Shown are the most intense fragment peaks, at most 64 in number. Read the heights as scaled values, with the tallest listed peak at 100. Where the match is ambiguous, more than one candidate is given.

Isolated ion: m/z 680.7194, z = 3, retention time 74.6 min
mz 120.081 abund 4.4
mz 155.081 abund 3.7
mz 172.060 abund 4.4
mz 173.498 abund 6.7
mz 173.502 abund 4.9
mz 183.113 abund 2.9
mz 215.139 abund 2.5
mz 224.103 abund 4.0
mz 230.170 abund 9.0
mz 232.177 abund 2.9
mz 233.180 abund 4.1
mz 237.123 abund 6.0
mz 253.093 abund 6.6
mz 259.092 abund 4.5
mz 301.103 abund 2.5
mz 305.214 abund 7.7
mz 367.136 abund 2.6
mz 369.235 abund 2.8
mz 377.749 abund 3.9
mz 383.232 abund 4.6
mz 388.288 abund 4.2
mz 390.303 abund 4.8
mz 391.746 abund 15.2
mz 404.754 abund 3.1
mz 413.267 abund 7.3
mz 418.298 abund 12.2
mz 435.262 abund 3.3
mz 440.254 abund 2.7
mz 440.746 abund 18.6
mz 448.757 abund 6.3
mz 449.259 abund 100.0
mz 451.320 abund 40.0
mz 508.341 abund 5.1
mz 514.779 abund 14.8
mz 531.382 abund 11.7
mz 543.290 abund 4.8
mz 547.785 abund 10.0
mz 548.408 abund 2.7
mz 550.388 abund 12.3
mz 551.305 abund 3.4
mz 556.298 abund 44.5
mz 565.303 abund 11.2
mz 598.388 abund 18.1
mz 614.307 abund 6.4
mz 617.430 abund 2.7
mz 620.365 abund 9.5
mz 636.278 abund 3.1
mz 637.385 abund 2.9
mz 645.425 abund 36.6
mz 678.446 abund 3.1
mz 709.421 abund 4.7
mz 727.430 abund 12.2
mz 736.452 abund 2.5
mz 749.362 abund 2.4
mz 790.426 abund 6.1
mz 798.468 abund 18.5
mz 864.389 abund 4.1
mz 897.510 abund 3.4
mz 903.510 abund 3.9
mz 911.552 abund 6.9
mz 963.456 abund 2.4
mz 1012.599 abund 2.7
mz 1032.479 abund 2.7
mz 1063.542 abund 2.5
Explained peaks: y1 = 451.320 | y2 = 598.388 | y3 = 727.430 | y4 = 798.468 | y5 = 911.552 | y6 = 1012.599 | b1 = 418.298 | b2 = 531.382 | b3 = 645.425 | b4(2+) = 391.746 | b5 = 897.510 | b5(2+) = 449.259 | b6(2+) = 514.779 | b7(2+) = 565.303 | y3-H2O = 709.421 | b4-NH3(2+) = 383.232 | b5-H2O(2+) = 440.254 | b5-NH3(2+) = 440.746 | b7-H2O(2+) = 556.298 | a1 = 390.303 | a3 = 617.430 | internal TL = 215.139 | internal HD = 253.093 | internal NHD = 367.136 | immonium F = 120.081 | intact tag = 305.214
Proposed peptide: [TMTpro]-ILNHDMTLAEFK[TMTpro]
How sure: secure, 99%
Close rivals: none close
Molecular formula: C80[13C]14H152N18[15N]4O25S; Theoretical neutral mass: 2039.1371 Da; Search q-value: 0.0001; Protein: COX15 homolog, cytochrome c oxidase assembly protein (Yeast), isoform CRA_a (Cox15, A6JHD6); Taxon: Rattus norvegicus; Measured neutral mass: 2039.136 Da; Order taken from the database: none

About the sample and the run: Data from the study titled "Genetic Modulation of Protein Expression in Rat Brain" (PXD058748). The sample was taken from Rattus norvegicus. Conditions of this sample: material: whole brain. Digestion enzyme: trypsin. Which instrument and fragmentation? Orbitrap Fusion and HCD.